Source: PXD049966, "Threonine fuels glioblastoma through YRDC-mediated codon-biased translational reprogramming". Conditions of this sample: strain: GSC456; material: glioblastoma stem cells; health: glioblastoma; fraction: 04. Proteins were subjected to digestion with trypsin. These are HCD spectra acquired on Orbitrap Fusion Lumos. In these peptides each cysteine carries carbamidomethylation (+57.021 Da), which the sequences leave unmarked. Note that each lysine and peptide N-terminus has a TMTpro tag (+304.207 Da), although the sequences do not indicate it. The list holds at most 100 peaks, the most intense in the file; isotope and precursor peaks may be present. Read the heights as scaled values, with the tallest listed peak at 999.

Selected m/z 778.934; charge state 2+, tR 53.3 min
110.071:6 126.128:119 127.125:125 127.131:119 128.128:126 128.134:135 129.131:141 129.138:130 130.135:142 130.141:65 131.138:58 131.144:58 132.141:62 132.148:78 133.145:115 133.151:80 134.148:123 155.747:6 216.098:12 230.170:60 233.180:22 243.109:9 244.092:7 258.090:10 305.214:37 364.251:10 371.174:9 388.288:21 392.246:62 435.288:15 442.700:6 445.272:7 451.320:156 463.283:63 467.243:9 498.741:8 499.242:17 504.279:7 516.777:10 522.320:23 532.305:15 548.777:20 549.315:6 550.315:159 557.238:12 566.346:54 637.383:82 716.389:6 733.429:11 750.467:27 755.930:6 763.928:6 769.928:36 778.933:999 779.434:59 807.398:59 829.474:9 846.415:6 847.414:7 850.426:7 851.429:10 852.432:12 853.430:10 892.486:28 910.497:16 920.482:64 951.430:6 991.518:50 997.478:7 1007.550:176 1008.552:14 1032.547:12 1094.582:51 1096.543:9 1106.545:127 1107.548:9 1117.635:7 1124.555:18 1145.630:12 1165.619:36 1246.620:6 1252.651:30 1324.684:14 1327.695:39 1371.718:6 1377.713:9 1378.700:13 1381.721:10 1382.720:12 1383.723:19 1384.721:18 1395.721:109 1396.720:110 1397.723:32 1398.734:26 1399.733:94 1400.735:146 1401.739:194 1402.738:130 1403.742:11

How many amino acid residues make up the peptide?
9 amino acid residues.

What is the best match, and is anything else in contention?
SASPCIADK
P(correct): 99%
Next best: n/a

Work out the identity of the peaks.
tag reporter at 126.13 | tag reporter at 127.13 | tag reporter at 127.13 | tag reporter at 128.13 | tag reporter at 128.13 | tag reporter at 129.13 | tag reporter at 129.14 | tag reporter at 130.14 | tag reporter at 130.14 | tag reporter at 131.14 | tag reporter at 131.14 | tag reporter at 132.14 | tag reporter at 132.15 | tag reporter at 133.15 | tag reporter at 133.15 | tag reporter at 134.15 | int(PC) at 258.09 | intact tag at 305.21 | a1 at 364.25 | int(PCI) at 371.17 | b1 at 392.25 | a2 at 435.29 | b2-H2O at 445.27 | y1 at 451.32 | b2 at 463.28 | y6^2 at 504.28 | a3 at 522.32 | b3-H2O at 532.31 | y2-NH3 at 549.32 | b3 at 550.32 | int(PCIAD) at 557.24 | y2 at 566.35 | y3 at 637.38 | y4 at 750.47 | precursor-H2O^2 at 769.93 | precursor^2 at 778.93 | precursor^2 M+1 at 779.43 | b5 at 807.40 | y5-H2O at 892.49 | y5 at 910.50 | b6 at 920.48 | b7 at 991.52 | y6 at 1007.55 | y6 M+1 at 1008.55 | y7 at 1094.58 | b8 at 1106.55 | b8 M+1 at 1107.55 | y8 at 1165.62

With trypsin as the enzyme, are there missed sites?
No missed cleavages.

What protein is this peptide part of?
Tyrosine-protein phosphatase non-receptor type 12 (PTPN12, Q05209), residues 466 to 474.